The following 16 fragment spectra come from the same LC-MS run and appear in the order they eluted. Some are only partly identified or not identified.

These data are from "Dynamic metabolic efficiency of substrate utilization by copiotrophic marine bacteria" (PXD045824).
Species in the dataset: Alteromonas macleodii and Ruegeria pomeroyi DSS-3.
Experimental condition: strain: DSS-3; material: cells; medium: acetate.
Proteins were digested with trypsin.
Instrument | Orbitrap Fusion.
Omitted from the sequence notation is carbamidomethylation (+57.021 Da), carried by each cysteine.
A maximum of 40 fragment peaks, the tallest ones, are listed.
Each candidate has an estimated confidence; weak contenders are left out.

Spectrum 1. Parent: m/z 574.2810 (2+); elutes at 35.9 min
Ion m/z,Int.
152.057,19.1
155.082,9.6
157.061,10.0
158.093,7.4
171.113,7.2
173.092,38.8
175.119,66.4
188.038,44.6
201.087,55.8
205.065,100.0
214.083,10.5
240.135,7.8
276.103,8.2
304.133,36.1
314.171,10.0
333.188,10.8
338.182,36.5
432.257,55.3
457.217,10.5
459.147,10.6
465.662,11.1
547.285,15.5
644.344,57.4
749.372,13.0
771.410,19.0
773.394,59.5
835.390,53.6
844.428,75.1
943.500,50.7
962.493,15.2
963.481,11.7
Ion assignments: 175.119 y1 +R | 644.344 y7 | 773.394 y8 +E | 844.428 y9 +A | 943.500 y10 +V | 205.065 b2 +GM[Oxidation] | 304.133 b3 +V | 158.093 y1-NH3 | 240.135 b3-CH4SO | 171.113 VA internal | 173.092 AE-CO internal | 201.087 AE internal
Proposed peptides: {"GM[Oxidation]VAEAAAQGAR": "90%"}
Mods: oxidation on M2
Theoretical neutral mass: 1146.5452 Da
Bonds covered: 5 of 11
Protein: Hydrolase, carbon-nitrogen family (SPO0069, Q5LWM4)

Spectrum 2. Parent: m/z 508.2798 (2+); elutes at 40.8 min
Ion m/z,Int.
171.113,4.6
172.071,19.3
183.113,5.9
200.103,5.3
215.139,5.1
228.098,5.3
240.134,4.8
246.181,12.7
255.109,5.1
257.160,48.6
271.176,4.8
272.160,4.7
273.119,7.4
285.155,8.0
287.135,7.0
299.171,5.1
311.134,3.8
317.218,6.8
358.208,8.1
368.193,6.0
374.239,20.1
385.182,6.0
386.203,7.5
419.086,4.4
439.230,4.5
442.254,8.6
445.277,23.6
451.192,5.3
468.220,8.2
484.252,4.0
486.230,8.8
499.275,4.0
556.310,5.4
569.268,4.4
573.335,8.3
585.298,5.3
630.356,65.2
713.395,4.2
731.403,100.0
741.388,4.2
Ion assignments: 246.181 y2 +VK | 317.218 y3 +A | 374.239 y4 +G | 445.277 y5 +A | 573.335 y6 +Q | 630.356 y7 +G | 731.403 y8 +T | 172.071 b3 +GGG | 285.155 b4 +L | 386.203 b5 +T | 556.310 y6-NH3 | 713.395 y8-H2O | 442.254 y10-H2O²⁺ | 368.193 b5-H2O | 257.160 a4 | 358.208 a5 | 499.275 parent-H2O²⁺ | 171.113 GL internal | 200.103 QA internal | 215.139 LT internal | 272.160 GLT internal | 287.135 TGQ internal | 299.171 AGAV internal
Proposed peptides: {"GGGLTGQAGAVK": "99%"}
Mods: none
Theoretical neutral mass: 1014.5458 Da
Bonds covered: 8 of 11
Protein: Small ribosomal subunit protein uS9 (rspI, Q5LSS4)

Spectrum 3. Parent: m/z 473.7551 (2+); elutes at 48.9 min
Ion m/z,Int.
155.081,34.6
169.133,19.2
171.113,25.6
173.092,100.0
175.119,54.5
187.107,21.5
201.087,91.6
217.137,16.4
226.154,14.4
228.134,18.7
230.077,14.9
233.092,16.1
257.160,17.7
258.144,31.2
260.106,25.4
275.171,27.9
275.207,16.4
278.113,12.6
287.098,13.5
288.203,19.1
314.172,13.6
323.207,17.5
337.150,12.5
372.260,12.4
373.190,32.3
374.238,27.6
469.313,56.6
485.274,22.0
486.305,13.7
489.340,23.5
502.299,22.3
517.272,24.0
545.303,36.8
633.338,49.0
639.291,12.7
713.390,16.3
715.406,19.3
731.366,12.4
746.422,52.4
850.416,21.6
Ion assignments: 275.171 y2 +QK | 374.238 y3 +V | 502.299 y4 +Q | 633.338 y5 +M | 746.422 y6 +L | 201.087 b2 +AE | 314.172 b3 +L | 257.160 y2-H2O | 258.144 y2-NH3 | 485.274 y4-NH3 | 173.092 a2 | 228.134 QV internal | 260.106 MQ internal | 373.190 LMQ internal
Proposed peptides: {"AELMQVQK": "99%"}
Mods: none
Theoretical neutral mass: 945.4954 Da
Bonds covered: 5 of 7
Protein: Pyruvate ferredoxin/flavodoxin oxidoreductase family protein (SPO1873, Q5LS95)

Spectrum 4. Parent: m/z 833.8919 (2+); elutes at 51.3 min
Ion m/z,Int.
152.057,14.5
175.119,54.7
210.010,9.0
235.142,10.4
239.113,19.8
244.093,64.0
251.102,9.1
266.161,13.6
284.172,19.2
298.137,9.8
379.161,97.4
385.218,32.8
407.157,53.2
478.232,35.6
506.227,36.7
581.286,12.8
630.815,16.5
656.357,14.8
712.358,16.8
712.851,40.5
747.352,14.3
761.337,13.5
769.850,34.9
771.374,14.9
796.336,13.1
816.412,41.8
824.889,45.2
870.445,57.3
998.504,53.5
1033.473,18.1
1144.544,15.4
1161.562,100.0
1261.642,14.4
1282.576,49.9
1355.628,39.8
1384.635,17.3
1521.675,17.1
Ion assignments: 284.172 y2 +HK | 385.218 y3 +T | 656.357 y5 +RD | 771.374 y6 +D | 870.445 y7 +V | 998.504 y8 +Q | 1161.562 y9 +Y | 581.286 y9²⁺ | 630.815 y10²⁺ +V | 712.358 y11²⁺ +Y | 769.850 y12²⁺ +D | 244.093 b3 +AGD | 407.157 b4 +Y | 506.227 b5 +V | 1282.576 b11 | 266.161 y2-H2O | 1144.544 y9-NH3 | 1521.675 y12-NH3 | 379.161 a4 | 478.232 a5 | 824.889 parent-H2O²⁺ | 239.113 TH internal
Proposed peptides: {"AGDYVYQVDRDTHK": "99%"}
Mods: none
Theoretical neutral mass: 1665.7747 Da
Bonds covered: 10 of 13
Protein: Excinuclease ABC subunit A (SPO2213a, V5V0K4)

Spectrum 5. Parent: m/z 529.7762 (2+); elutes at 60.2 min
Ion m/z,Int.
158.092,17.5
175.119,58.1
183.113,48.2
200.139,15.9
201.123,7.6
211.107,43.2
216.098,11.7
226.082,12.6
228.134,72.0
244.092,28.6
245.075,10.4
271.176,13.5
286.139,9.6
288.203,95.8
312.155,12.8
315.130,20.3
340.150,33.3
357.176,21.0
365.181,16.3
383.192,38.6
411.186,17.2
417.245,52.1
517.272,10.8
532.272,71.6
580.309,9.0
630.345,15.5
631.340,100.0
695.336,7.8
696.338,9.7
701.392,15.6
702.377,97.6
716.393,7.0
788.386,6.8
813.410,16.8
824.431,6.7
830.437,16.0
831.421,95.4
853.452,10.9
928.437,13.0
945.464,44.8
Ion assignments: 175.119 y1 +R | 288.203 y2 +L | 417.245 y3 +E | 532.272 y4 +D | 631.340 y5 +V | 702.377 y6 +A | 831.421 y7 +E | 945.464 y8 +N | 228.134 b2 +LN | 357.176 b3 +E | 158.092 y1-NH3 | 271.176 y2-NH3 | 813.410 y7-H2O | 928.437 y8-NH3 | 211.107 b2-NH3 | 340.150 b3-NH3 | 411.186 b4-NH3 | 200.139 a2 | 216.098 NE-CO internal | 226.082 NE-H2O internal | 244.092 NE internal | 245.075 DE internal | 286.139 AVD internal | 315.130 NEA internal
Proposed peptides: {"LNEAVDELR": "99%"}
Mods: none
Theoretical neutral mass: 1057.5404 Da
Bonds covered: 8 of 8
Protein: phosphoenolpyruvate--protein phosphotransferase (SPO3034, Q5LP18)

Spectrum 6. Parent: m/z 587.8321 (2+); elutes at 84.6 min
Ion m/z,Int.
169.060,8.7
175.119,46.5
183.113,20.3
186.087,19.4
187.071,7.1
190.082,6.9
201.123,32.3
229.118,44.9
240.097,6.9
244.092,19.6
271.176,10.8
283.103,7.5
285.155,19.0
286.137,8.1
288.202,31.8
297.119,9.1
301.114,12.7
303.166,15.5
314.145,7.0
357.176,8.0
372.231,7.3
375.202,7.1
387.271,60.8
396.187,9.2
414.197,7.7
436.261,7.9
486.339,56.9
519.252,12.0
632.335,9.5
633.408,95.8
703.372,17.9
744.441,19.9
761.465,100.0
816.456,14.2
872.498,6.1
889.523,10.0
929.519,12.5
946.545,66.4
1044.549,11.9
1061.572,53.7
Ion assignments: 175.119 y1 +R | 288.202 y2 +I | 387.271 y3 +V | 486.339 y4 +V | 633.408 y5 +F | 761.465 y6 +Q | 889.523 y7 +Q | 946.545 y8 +G | 1061.572 y9 +D | 229.118 b2 +LD | 286.137 b3 +G | 414.197 b4 +Q | 271.176 y2-NH3 | 744.441 y6-NH3 | 872.498 y7-NH3 | 929.519 y8-NH3 | 1044.549 y9-NH3 | 396.187 b4-H2O | 201.123 a2 | 186.087 GQ internal | 301.114 DGQ internal | 314.145 GQQ internal | 375.202 QFV internal
Proposed peptides: {"LDGQQFVVIR": "99%"}
Mods: none
Theoretical neutral mass: 1173.6506 Da
Bonds covered: 9 of 9
Protein: Large ribosomal subunit protein bL9 (rplI, Q5LR48)

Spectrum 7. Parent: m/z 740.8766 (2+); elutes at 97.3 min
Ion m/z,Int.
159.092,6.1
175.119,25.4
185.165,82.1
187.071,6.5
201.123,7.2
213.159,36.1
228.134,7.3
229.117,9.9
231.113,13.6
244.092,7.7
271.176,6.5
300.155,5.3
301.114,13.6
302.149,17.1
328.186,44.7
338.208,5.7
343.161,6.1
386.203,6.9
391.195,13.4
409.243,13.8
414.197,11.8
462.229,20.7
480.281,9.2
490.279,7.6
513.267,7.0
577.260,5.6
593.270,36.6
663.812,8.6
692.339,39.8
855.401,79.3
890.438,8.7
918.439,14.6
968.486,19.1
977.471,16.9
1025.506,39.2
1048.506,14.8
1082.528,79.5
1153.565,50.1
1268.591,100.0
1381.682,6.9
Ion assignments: 175.119 y1 +R | 391.195 y3 +SE | 462.229 y4 +A | 593.270 y5 +M | 692.339 y6 +V | 855.401 y7 +Y | 968.486 y8 +L | 1025.506 y9 +G | 1082.528 y10 +G | 1153.565 y11 +A | 1268.591 y12 +D | 1381.682 y13 +L | 213.159 b2 +VL | 328.186 b3 +D | 513.267 b6 +AGG | 185.165 a2 | 187.071 DA internal | 201.123 LD-CO internal | 228.134 GGL internal | 229.117 LD internal | 244.092 DAG internal | 300.155 LDA internal | 301.114 DAGG internal
Proposed peptides: {"VLDAGGLYVMASER": "99%"}
Mods: none
Theoretical neutral mass: 1479.7392 Da
Bonds covered: 12 of 13
Protein: Protein translocase subunit SecA 1 (secA1, Q5LWK0)
Likely also present: FTALASGEVDMLAR/2 at m/z 740.88, with 490.279 y4 | 890.438 y8 | 977.471 y9 | 1048.506 y10

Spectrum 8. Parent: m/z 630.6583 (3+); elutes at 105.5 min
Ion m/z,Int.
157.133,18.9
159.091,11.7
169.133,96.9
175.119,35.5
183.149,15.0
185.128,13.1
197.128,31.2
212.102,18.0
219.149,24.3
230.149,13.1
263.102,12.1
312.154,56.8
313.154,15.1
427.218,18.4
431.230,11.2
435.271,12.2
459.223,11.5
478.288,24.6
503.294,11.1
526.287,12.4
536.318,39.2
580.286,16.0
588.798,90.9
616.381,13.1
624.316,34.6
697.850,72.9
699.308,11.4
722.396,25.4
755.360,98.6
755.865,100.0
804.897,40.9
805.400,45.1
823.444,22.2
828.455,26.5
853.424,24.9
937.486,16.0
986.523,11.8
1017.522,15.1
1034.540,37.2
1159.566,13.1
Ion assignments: 175.119 y1 +R | 478.288 y3 +FR | 588.798 y11²⁺ | 624.316 y12²⁺ +A | 697.850 y13²⁺ +F | 755.360 y14²⁺ +D | 804.897 y15²⁺ +V | 853.424 y16²⁺ +P | 185.128 b2 +LA | 1159.566 y11-NH3 | 580.286 y11-NH3²⁺ | 157.133 a2 | 212.102 GPG internal | 312.154 PVD internal | 459.223 PVDF internal | 755.865 y14²⁺ iso1 | 805.400 y15²⁺ iso1
Proposed peptides: {"LAPVDFAPGAFGPGDFRR": "90%"}
Mods: none
Theoretical neutral mass: 1888.9584 Da
Bonds covered: 8 of 17
Protein: Sarcosine oxidase, gamma subunit family (SPO2344, Q5LQY8)

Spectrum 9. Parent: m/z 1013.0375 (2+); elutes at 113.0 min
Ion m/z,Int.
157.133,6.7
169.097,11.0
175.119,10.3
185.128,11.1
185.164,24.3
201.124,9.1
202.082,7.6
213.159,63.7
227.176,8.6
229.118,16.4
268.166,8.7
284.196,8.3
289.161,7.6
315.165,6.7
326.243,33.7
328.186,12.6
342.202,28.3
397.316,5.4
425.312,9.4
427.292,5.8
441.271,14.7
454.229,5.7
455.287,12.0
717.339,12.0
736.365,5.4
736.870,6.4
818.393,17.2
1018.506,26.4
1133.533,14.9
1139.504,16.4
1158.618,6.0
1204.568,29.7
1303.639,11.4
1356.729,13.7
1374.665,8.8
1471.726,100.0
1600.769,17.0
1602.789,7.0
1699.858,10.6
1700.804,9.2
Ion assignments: 175.119 y1 +R | 289.161 y2 +N | 717.339 y6 | 818.393 y7 +T | 1018.506 y9 +SI | 1133.533 y10 +D | 1204.568 y11 +A | 1303.639 y12 +V | 1374.665 y13 +A | 1471.726 y14 +P | 736.365 y14²⁺ | 1600.769 y15 +E | 213.159 b2 +VL | 326.243 b3 +I | 425.312 b4 +V | 185.164 a2 | 397.316 a4 | 169.097 PA internal | 201.124 SI internal | 227.176 LI internal | 229.118 VE internal | 268.166 PAV internal | 342.202 IVE internal | 454.229 PAVAD internal | 455.287 LIVE internal | 736.870 y14²⁺ iso1
Proposed peptides: {"VLIVEPAVADSITGANWNR": "99%"}
Mods: none
Theoretical neutral mass: 2024.0691 Da
Bonds covered: 13 of 18
Protein: Branched-chain amino acid ABC transporter, periplasmic branched-chain amino acid-binding protein (SPO3705, Q5LM59)

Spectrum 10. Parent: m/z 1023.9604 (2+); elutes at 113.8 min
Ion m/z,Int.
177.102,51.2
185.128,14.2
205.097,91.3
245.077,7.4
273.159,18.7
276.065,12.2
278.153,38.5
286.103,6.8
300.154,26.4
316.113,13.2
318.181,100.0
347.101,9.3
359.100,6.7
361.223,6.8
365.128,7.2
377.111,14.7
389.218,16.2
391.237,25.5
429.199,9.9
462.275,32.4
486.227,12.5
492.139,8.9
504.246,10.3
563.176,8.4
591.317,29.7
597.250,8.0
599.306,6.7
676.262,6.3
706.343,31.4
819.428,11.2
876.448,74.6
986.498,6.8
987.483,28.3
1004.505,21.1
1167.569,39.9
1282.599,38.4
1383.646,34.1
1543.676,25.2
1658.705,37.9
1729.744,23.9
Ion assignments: 278.153 y2 +MK | 391.237 y3 +L | 462.275 y4 +A | 591.317 y5 +E | 706.343 y6 +D | 819.428 y7 +L | 876.448 y8 +G | 1004.505 y9 +Q | 1167.569 y10 +Y | 1282.599 y11 +D | 1383.646 y12 +T | 1543.676 y13 +C | 1658.705 y14 +D | 1729.744 y15 +A | 205.097 b2 +GF | 318.181 b3 +L | 389.218 b4 +A | 504.246 b5 +D | 986.498 y9-H2O | 987.483 y9-NH3 | 177.102 a2 | 361.223 a4 | 185.128 LA internal | 245.077 DE internal | 276.065 DC internal | 300.154 LAD internal | 316.113 DEA internal | 347.101 ADC internal | 359.100 DCT-H2O internal | 377.111 DCT internal | 429.199 LDEA internal | 492.139 DCTD internal
Proposed peptides: {"GFLADCTDYQGLDEALMK": "99%"}
Mods: only the fixed ones
Theoretical neutral mass: 2045.9074 Da
Bonds covered: 15 of 17
Protein: Tyrosine--tRNA ligase (tyrS, Q5LQK5)

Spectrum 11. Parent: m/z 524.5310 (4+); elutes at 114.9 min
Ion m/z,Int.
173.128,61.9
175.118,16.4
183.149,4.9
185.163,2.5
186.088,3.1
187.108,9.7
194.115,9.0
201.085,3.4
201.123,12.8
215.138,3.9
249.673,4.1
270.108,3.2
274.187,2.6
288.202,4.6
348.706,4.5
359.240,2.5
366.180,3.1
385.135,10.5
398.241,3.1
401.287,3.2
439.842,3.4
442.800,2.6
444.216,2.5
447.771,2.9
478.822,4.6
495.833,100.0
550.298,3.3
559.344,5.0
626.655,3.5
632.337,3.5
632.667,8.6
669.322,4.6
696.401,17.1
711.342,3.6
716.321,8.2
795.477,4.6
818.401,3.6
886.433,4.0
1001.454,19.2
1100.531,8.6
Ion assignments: 559.344 y5 | 696.401 y6 +H | 348.706 y6²⁺ | 795.477 y7 +V | 398.241 y7²⁺ | 447.771 y8²⁺ +V | 632.337 y17³⁺ | 201.123 b2 +TV | 173.128 a2 | 366.180 VHE internal
Proposed peptides: {"TVDVTREDLGDVVHELGLK": "90%"}
Mods: none
Theoretical neutral mass: 2094.0957 Da
Bonds covered: 5 of 18
Protein: L-threonine 3-dehydrogenase (tdh, Q5LN53)

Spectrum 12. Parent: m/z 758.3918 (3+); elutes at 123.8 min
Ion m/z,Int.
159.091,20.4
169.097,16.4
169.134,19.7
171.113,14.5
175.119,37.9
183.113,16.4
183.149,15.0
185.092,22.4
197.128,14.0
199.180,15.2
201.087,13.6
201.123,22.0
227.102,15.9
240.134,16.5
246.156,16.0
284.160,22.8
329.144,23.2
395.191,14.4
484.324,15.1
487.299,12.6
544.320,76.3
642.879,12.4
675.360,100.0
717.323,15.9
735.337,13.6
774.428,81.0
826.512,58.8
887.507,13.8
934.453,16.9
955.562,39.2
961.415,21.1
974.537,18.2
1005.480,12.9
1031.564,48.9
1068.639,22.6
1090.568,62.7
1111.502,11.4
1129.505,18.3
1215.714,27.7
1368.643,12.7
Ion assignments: 175.119 y1 +R | 246.156 y2 +A | 487.299 y4 +QL | 544.320 y5 +G | 675.360 y6 +M | 774.428 y7 +V | 887.507 y8 +L | 974.537 y9 +S | 1031.564 y10 +G | 329.144 b4 | 735.337 b8 | 961.415 b10 +PE | 1129.505 b12 +PA | 717.323 b8-H2O | 1111.502 b12-H2O | 1368.643 b15-H2O | 169.097 PA internal | 171.113 LG internal | 183.113 SL-H2O internal | 185.092 SP internal | 201.123 SL internal | 227.102 PE internal | 395.191 PEPA internal
Proposed peptides: {"SGSPTFGTPEPALGSLVMGQLAR": "99%"}
Mods: none
Theoretical neutral mass: 2272.1522 Da
Bonds covered: 13 of 22
Protein: Methyltransferase (SPO0167, Q5LWW8)

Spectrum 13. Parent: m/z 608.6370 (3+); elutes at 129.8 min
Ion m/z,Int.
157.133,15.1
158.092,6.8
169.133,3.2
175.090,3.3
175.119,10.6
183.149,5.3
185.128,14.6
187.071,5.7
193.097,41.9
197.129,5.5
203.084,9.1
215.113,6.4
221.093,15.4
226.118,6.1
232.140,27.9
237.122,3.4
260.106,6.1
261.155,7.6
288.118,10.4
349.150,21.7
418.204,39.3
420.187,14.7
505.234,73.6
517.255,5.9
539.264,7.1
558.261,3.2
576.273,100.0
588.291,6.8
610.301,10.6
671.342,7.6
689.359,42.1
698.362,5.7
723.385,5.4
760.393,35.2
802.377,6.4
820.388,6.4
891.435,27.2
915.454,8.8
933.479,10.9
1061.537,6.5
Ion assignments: 175.119 y1 +R | 232.140 y2 +G | 418.204 y4 +GE | 505.234 y5 +S | 576.273 y6 +A | 689.359 y7 +L | 760.393 y8 +A | 891.435 y9 +M | 1061.537 y11 +GL | 221.093 b2 +GY | 349.150 b3 +Q | 420.187 b4 +A | 820.388 b8 | 933.479 b9 +L | 158.092 y1-NH3 | 215.113 y2-NH3 | 558.261 y6-H2O | 671.342 y7-H2O | 203.084 b2-H2O | 802.377 b8-H2O | 915.454 b9-H2O | 193.097 a2 | 157.133 AL-CO internal | 185.128 AL internal | 187.071 EG internal | 288.118 TEG internal
Proposed peptides: {"GYQALTEGLMALASGEGR": "99%"}
Mods: none
Theoretical neutral mass: 1822.8883 Da
Bonds covered: 13 of 17
Protein: HemY domain protein (SPO3851, Q5LLS0)

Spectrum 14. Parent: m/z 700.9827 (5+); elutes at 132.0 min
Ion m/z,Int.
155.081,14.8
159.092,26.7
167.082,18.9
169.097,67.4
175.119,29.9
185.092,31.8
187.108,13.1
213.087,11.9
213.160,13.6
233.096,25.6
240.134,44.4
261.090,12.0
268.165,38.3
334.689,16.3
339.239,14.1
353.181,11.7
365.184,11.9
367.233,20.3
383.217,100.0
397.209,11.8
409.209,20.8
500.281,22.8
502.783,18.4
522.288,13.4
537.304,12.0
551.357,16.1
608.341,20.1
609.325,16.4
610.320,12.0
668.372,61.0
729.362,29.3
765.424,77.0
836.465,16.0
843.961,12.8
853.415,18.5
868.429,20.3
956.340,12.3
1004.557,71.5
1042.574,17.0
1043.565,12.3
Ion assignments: 175.119 y1 +R | 500.281 y4 +PLD | 668.372 y6 +PA | 334.689 y6²⁺ | 765.424 y7 +P | 383.217 y7²⁺ | 836.465 y8 +A | 1004.557 y10 +PA | 502.783 y10²⁺ | 261.090 b2 +EM | 868.429 b9 | 233.096 a2 | 155.081 PG internal | 167.082 PS-H2O internal | 169.097 PA internal | 185.092 PS internal | 213.160 LV internal | 240.134 APA internal | 268.165 PLG internal | 353.181 PSPA internal | 367.233 PGLV internal | 397.209 PLGE internal | 537.304 PSPALA internal | 551.357 PGLVLA internal
Proposed peptides: {"EMPSPALAALLGDRQPLGEPGLVLAPAAPPAPLDR": "60%"}

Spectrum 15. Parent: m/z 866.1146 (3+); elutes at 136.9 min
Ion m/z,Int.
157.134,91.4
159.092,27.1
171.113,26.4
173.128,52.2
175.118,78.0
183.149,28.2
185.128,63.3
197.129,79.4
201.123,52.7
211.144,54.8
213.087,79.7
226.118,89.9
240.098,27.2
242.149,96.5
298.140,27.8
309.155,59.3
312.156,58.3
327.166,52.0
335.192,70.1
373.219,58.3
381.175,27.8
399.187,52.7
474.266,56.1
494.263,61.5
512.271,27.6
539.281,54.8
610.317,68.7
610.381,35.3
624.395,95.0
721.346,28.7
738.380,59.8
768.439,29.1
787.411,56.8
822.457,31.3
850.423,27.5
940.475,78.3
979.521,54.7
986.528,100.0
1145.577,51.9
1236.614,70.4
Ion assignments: 335.192 y3 +STK | 539.281 y5 +GF | 610.317 y6 +A | 738.380 y7 +Q | 979.521 y9 +LQ | 1236.614 y11 +EQ | 159.092 y3-H2O²⁺ | 721.346 y7-NH3 | 213.087 b2-H2O | 312.156 b3-H2O | 399.187 b4-H2O | 512.271 b5-H2O | 309.155 PQT-H2O internal | 327.166 PQT internal
Proposed peptides: {"ETVSIYDLPQTIEQLQQAGFSTK": "90%"}
Mods: none
Theoretical neutral mass: 2595.3068 Da
Bonds covered: 6 of 22
Protein: Permease, YjgP/YjgQ family (SPO2454, Q5LQN4)

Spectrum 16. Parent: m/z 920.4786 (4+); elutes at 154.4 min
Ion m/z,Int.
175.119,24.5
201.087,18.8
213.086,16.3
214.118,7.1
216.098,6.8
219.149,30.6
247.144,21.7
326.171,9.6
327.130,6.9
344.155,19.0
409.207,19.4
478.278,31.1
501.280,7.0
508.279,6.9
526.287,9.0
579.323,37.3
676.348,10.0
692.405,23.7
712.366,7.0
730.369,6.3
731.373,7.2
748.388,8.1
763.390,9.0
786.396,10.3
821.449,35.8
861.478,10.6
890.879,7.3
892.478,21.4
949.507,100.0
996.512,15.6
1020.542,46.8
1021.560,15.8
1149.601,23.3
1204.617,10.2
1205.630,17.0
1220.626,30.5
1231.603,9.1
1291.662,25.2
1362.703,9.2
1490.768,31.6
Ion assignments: 175.119 y1 +R | 478.278 y4 +GFV | 579.323 y5 +T | 692.405 y6 +I | 821.449 y7 +E | 892.478 y8 +A | 949.507 y9 +G | 1020.542 y10 +A | 1149.601 y11 +E | 1220.626 y12 +A | 1291.662 y13 +A | 1362.703 y14 +A | 1490.768 y16 +GA | 247.144 b2 +FV | 748.388 b7 | 861.478 b8 +L | 1204.617 b11 +SQQ | 730.369 b7-H2O | 219.149 a2 | 201.087 AE internal | 213.086 PD internal | 214.118 VN internal | 216.098 SQ internal | 326.171 PDL internal | 327.130 NPD internal | 344.155 SQQ internal | 526.287 PDLTV internal
Proposed peptides: {"FVAESTLLSQQFVVNPDLTVGAAAAEAGAEITGFVR": "90%"}
Mods: none
Theoretical neutral mass: 3677.8941 Da
Bonds covered: 17 of 35
Protein: Elongation factor Ts (tsf, Q5LRZ5)